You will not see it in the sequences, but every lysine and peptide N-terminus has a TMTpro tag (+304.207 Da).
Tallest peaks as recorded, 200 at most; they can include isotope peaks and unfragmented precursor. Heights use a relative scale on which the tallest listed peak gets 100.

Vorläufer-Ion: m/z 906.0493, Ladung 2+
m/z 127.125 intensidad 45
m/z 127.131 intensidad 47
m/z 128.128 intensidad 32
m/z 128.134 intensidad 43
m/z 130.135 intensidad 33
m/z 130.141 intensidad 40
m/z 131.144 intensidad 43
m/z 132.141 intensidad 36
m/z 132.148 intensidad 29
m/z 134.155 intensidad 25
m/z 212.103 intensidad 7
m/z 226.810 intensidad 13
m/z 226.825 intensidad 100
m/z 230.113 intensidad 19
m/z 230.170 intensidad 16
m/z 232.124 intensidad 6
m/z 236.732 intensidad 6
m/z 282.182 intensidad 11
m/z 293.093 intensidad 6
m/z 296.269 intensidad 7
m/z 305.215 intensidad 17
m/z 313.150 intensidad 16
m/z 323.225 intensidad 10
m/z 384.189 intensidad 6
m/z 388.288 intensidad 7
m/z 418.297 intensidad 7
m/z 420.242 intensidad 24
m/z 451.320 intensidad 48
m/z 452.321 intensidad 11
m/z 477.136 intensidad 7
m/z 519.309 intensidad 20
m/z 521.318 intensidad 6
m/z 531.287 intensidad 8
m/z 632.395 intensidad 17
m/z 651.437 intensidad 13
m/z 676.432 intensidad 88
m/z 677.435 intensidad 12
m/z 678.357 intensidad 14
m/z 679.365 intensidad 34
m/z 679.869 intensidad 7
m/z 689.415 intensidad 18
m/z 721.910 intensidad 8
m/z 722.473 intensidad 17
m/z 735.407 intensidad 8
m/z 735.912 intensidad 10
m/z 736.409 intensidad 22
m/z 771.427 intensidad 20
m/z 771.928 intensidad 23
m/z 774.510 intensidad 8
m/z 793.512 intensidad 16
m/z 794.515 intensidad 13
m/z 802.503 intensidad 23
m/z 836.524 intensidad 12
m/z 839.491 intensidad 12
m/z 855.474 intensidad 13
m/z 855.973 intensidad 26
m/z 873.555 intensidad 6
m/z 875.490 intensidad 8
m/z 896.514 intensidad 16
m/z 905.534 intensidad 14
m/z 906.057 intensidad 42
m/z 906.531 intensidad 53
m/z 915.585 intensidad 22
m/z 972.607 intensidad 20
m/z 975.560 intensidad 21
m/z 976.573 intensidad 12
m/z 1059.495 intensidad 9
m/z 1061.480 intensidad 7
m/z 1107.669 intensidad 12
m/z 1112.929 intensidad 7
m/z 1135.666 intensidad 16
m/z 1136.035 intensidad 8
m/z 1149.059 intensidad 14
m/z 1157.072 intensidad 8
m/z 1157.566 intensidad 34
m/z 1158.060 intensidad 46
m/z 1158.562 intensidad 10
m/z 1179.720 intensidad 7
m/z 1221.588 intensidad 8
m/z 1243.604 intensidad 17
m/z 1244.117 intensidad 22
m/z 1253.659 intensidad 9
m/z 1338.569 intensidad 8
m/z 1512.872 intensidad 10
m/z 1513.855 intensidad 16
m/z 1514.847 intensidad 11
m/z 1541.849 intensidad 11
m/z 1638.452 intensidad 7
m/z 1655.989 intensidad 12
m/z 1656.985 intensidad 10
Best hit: DVLGLLGYPQK - 0.99
Modified residues: only the fixed ones | Monoisotopic mass: 1810.0850 Da | From protein: Lipoprotein (Bd1804, Q6MM41) | Location: 115-125 | Organism: Bdellovibrio bacteriovorus | Observed mass: 1810.084 Da | Residues whose order the peaks leave open: P9-Q10
Matched peaks: 451.320 [y1 +K] | 676.432 [y3 +PQ] | 839.491 [y4 +Y] | 896.514 [y5 +G] | 1179.720 [y8 +GLL] | 420.242 [b1 +D] | 519.309 [b2 +V] | 632.395 [b3 +L] | 689.415 [b4 +G] | 802.503 [b5 +L] | 915.585 [b6 +L] | 972.607 [b7 +G] | 1135.666 [b8 +Y] | 774.510 [a5] | 1107.669 [a8] | 305.215 [intact tag] | 127.125 [reporter] | 127.131 [reporter] | 128.128 [reporter] | 128.134 [reporter] | 130.135 [reporter] | 130.141 [reporter] | 131.144 [reporter] | 132.141 [reporter] | 132.148 [reporter] | 134.155 [reporter] | 452.321 [y1 iso1] | 677.435 [y3 iso1]

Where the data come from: Origin (species): Bdellovibrio bacteriovorus HD100. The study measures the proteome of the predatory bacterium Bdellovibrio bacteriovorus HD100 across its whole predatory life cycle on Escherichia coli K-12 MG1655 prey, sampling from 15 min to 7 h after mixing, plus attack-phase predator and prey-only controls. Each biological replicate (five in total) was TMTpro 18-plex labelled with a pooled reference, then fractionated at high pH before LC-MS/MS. Sample conditions: strain: HD100 and K-12 MG1655; material: cell pellet; genotype: wild type; medium: Ca/HEPES buffer. enzyme=trypsin. The mass spectrometer was Orbitrap Fusion Lumos.